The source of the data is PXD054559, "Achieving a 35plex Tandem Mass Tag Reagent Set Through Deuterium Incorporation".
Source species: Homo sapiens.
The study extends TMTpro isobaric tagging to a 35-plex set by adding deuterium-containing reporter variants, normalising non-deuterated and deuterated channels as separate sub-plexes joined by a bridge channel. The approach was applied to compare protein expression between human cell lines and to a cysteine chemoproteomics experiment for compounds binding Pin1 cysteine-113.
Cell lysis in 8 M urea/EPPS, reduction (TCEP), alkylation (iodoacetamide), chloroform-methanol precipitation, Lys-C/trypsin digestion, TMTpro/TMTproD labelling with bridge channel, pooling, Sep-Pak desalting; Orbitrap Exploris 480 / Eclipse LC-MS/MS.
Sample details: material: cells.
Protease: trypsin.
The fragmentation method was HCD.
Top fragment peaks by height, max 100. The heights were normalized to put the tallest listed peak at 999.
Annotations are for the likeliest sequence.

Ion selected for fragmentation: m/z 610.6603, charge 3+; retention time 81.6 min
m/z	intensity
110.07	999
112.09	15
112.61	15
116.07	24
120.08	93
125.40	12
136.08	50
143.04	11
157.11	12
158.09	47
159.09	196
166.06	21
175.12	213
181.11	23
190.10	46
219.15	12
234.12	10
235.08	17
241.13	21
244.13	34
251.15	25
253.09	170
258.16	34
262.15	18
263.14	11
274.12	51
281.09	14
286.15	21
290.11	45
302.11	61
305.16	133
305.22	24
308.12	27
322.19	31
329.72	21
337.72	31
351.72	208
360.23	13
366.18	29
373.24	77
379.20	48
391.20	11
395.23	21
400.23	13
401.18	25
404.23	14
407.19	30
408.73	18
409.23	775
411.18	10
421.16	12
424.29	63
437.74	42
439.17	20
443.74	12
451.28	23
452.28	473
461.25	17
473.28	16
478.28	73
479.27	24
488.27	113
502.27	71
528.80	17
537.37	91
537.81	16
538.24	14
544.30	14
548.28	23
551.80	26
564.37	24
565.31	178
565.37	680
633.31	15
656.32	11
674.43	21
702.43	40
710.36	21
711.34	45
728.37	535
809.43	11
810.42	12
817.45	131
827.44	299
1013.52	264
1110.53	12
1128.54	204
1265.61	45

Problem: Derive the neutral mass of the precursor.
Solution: Result 1828.959 Da; calc: (m/z − 1.00728) × 3.

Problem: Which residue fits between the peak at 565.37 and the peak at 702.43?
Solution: The spacing comes out at 137.06. That corresponds to histidine (H), residue mass 137.06.

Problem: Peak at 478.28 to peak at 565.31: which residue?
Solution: A gap of 87.03 fits serine (S), residue mass 87.03.

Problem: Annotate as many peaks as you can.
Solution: 175.12 = y1, 322.19 = y2, 478.28 = y4, 565.31 = y5, 728.37 = y6, 827.44 = y7, 1013.52 = y8, 1128.54 = y9, 1265.61 = y10, 633.31 = y10^2, 452.28 = b1, 565.37 = b2, 702.43 = b3, 351.72 = b3^2, 817.45 = b4, 409.23 = b4^2, 502.27 = b5^2, 551.80 = b6^2, 157.11 = y1-18, 158.09 = y1-17, 305.16 = y2-17, 404.23 = y3-17, 461.25 = y4-17, 548.28 = y5-17, 710.36 = y6-18, 711.34 = y6-17, 809.43 = y7-18, 810.42 = y7-17, 1110.53 = y9-18, 400.23 = b4-18^2, 424.29 = a1, 537.37 = a2, 674.43 = a3, 244.13 = SGV internal, 251.15 = IH internal, 253.09 = HD internal, 258.16 = WV-28 internal, 263.14 = VY internal, 274.12 = DW-28 internal, 286.15 = WV internal, 290.11 = YSG-18 internal, 302.11 = DW internal, 308.12 = YSG internal, 366.18 = IHD internal, 391.20 = SGVF internal, 401.18 = DWV internal, 407.19 = VYSG internal, 439.17 = HDW internal, 538.24 = HDWV internal, 110.07 = immonium H, 112.09 = immonium R-17, 120.08 = immonium F, 136.08 = immonium Y, 159.09 = immonium W, 305.22 = tag ion

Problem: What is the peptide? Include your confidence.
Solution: [+304.2071]-FIHDWVYSGVFR (very high, 99%)

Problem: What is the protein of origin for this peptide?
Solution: Gamma-tubulin complex component 6 (TUBGCP6, Q96RT7), residues 535 to 546.

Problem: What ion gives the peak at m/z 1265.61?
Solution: The peak at m/z 1265.61 is y10: the last 10 residues (HDWVYSGVFR), charge 1+.

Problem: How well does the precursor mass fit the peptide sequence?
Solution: m/z (calc) = 610.6601; error = +0.3 ppm.

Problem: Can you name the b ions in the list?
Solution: b1, b2, b3, b4, b5 and b6.